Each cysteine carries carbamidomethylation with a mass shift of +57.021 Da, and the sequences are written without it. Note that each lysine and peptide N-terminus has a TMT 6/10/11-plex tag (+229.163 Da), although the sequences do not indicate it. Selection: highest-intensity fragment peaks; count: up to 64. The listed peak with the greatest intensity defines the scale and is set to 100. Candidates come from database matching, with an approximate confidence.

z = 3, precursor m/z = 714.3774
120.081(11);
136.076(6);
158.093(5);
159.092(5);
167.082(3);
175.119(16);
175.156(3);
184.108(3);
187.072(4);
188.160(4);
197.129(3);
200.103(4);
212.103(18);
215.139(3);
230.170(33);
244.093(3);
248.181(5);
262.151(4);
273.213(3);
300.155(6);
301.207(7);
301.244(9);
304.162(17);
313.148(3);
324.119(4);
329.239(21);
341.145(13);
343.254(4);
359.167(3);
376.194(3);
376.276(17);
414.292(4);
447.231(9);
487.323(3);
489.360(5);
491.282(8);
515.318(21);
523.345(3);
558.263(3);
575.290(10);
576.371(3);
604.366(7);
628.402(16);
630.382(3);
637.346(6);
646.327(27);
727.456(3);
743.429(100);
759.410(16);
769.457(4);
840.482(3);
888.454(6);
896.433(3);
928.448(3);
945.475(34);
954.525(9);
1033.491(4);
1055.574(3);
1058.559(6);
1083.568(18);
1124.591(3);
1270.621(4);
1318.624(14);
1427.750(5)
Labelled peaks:
y1-NH3: 158.093
immonium W: 159.092
y1: 175.119
int. PN-CO: 184.108
int. GE: 187.072
int. AQ: 200.103
int. PN: 212.103
cleaved tag: 230.170
int. NE: 244.093
y2: 262.151
int. EIG: 300.155
a1: 301.244
b1: 329.239
int. PNE: 341.145
y3-NH3: 359.167
y3: 376.194
y4: 447.231
a2: 487.323
b2: 515.318
y5-NH3: 558.263
y5: 575.290
b3: 628.402
y6: 646.327
b4: 743.429
y7: 759.410
b5: 840.482
y8: 888.454
y9-NH3: 928.448
y9: 945.475
b6: 954.525
a7: 1055.574
y10: 1058.559
b7: 1083.568
Match: VWLDPNEIGEIAQANSR (0.99)
PTMs: only the fixed ones; Explained intensity: 72%; Bond coverage: 16 of 16; Observed mass: 2140.110 Da

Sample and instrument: The study compares the proteome response to acute heat shock in three amphipod species, two cold-adapted endemics and one widespread Holarctic species. Animals acclimated at 6 °C were exposed to 24.6 °C or kept at 6 °C for 24 h, with additional pre-exposure controls and a pooled reference, multiplexed by TMT 10-plex labelling. Sample conditions: organism: Eulimnogammarus verrucosus; material: whole body; mixed conditions: heat shock (24.6 °C, 24 h), control 6 °C before and after exposition, pooled reference. Digestion enzyme: trypsin. The measurements were made on Q Exactive. Fragment peaks have been charge-reduced to 1+ wherever their charge could be determined.